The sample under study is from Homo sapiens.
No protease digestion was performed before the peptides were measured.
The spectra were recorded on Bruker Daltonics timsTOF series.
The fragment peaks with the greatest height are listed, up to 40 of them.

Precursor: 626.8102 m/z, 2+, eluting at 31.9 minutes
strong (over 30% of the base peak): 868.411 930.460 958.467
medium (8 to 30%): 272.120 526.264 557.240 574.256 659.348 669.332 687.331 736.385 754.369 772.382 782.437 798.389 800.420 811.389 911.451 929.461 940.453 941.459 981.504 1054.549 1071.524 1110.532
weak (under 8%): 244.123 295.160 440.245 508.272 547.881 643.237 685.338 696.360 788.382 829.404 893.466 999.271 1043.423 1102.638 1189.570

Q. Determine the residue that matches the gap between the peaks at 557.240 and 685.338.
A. Spacing 128.098 -> lysine (K), residue mass 128.095.

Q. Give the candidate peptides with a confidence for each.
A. AAEIGDKSWLY (0.99)

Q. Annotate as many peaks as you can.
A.
295.160 → y2
696.360 → y5
811.389 → y6
868.411 → y7
981.504 → y8
1110.532 → y9
272.120 → b3
557.240 → b6
685.338 → b7
772.382 → b8
958.467 → b9
1071.524 → b10
754.369 → b8-H2O
940.453 → b9-H2O
244.123 → a3
930.460 → a9

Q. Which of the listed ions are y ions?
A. y2, y5, y6, y7, y8 and y9.

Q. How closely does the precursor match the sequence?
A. The error is -6.1 ppm, given a calculated m/z of 626.8141.

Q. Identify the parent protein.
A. Platelet-activating factor acetylhydrolase (PLA2G7, Q13093), residues 195 to 205.

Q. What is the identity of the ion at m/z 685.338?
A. m/z 685.338 is due to b7, that is, the first 7 residues (AAEIGDK), charge 1+.